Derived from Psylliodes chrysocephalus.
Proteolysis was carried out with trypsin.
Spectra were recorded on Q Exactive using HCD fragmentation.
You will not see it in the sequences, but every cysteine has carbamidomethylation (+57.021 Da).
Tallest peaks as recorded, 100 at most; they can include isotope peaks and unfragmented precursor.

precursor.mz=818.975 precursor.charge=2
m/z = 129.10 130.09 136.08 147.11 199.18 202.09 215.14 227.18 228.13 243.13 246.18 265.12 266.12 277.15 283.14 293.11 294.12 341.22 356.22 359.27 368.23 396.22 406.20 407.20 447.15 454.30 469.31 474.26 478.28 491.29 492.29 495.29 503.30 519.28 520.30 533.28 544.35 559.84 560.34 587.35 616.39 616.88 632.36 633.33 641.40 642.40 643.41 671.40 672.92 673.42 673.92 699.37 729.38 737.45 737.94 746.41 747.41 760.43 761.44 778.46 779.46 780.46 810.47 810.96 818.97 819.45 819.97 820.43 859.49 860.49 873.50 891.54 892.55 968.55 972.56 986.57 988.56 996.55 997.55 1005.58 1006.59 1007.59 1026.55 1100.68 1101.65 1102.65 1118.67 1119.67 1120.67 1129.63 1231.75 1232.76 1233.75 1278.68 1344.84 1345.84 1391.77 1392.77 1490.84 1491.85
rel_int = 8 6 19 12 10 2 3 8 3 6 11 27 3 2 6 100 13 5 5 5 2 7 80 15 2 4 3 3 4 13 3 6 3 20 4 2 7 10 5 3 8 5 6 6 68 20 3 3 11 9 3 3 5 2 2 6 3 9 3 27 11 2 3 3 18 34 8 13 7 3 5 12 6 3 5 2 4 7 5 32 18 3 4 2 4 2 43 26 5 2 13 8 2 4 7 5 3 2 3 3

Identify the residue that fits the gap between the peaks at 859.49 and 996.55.
The interval measures 137.06 and matches histidine (H), residue mass 137.06.

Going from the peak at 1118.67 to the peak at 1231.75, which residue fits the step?
The spacing comes out at 113.08. That corresponds to leucine or isoleucine (L/I), residue mass 113.08.

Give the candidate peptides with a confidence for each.
1) YELILNIHPGQIVK (99%)

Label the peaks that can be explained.
129.10 y1-H2O, 130.09 y1-NH3, 136.08 Imm-Y, 147.11 y1, 199.18 int LI-CO, 215.14 int EL-CO, 227.18 int LI, 228.13 int LN, 243.13 int EL, 246.18 y2, 265.12 a2, 266.12 a2 isotope, 283.14 int PGQ, 293.11 b2, 294.12 b2 isotope, 341.22 int ILN, 356.22 int ELI, 359.27 y3, 396.22 int PGQI, 406.20 b3, 407.20 b3 isotope, 454.30 int LILN, 469.31 int ELIL, 478.28 int LNIH, 491.29 a4, 492.29 a4 isotope, 495.29 int PGQIV, 503.30 y9++, 519.28 b4, 544.35 y5, 559.84 y10++, 560.34 y10++ isotope, 616.39 y11++, 632.36 b5, 641.40 y6, 642.40 y6 isotope, 643.41 y6 2nd isotope, 672.92 y12++, 673.42 y12++ isotope, 673.92 y12++ 2nd isotope, 729.38 b6-NH3, 737.45 y13++, 737.94 y13++ isotope, 746.41 b6, 747.41 b6 isotope, 778.46 y7, 779.46 y7 isotope, 780.46 y7 2nd isotope, 810.47 parent-NH3++, 810.96 parent-NH3++ isotope, 818.97 parent++, 859.49 b7, 860.49 b7 isotope, 891.54 y8, 892.55 y8 isotope, 968.55 a8, 988.56 y9-NH3, 996.55 b8, 997.55 b8 isotope, 1005.58 y9, 1006.59 y9 isotope, 1007.59 y9 2nd isotope, 1101.65 y10-NH3, 1102.65 y10-NH3 isotope, 1118.67 y10, 1119.67 y10 isotope, 1120.67 y10 2nd isotope, 1231.75 y11, 1232.76 y11 isotope, 1233.75 y11 2nd isotope, 1278.68 b11, 1344.84 y12, 1345.84 y12 isotope, 1391.77 b12, 1392.77 b12 isotope, 1490.84 b13, 1491.85 b13 isotope

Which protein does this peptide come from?
Inter-alpha-trypsin inhibitor heavy chain H4-like (PSYICH_LOCUS13579, A0A9P0D302), residues 169 to 182.

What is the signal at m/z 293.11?
At m/z 293.11: b2, corresponding to the first 2 residues (YE), charge 1+.